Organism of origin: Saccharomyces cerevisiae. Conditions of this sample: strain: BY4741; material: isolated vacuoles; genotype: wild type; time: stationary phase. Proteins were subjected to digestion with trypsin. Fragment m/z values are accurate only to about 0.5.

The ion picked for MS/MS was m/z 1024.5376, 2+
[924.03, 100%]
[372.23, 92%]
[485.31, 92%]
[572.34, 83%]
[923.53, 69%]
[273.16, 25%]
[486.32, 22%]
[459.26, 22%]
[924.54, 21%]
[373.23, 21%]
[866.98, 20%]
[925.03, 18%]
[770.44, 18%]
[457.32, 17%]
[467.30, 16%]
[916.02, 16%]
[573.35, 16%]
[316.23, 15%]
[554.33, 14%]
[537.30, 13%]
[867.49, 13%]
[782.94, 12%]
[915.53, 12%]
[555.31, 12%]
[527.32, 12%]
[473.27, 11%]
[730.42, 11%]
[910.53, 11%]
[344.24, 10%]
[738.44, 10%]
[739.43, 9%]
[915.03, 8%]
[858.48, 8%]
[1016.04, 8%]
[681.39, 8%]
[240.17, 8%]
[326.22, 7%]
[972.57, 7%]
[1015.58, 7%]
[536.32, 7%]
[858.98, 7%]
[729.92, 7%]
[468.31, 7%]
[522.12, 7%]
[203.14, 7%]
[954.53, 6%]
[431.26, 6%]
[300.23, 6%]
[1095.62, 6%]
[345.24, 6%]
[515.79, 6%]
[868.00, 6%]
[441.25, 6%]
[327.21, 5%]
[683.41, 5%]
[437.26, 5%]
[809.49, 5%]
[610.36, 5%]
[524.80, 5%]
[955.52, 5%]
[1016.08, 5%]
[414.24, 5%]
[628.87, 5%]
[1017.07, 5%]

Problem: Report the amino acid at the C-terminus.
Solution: Serine [S].

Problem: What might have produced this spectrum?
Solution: SNAVLSPTPQVTEHGTIIPS (0.99)

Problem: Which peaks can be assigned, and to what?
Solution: 203.14 [y2] | 273.16 [b3] | 316.23 [y3] | 344.24 [a4] | 372.23 [b4] | 373.23 [b4 isotope] | 457.32 [a5] | 467.30 [b5-H2O] | 485.31 [b5] | 486.32 [b5 isotope] | 527.32 [y10++] | 554.33 [b6-H2O] | 572.34 [b6] | 573.35 [b6 isotope] | 770.44 [b8] | 866.98 [b17++] | 867.49 [b9] | 923.53 [b18++] | 924.03 [y18++] | 954.53 [y9] | 1015.58 [precursor-H2O++]

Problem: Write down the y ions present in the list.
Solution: y2, y3, y9, y10 and y18.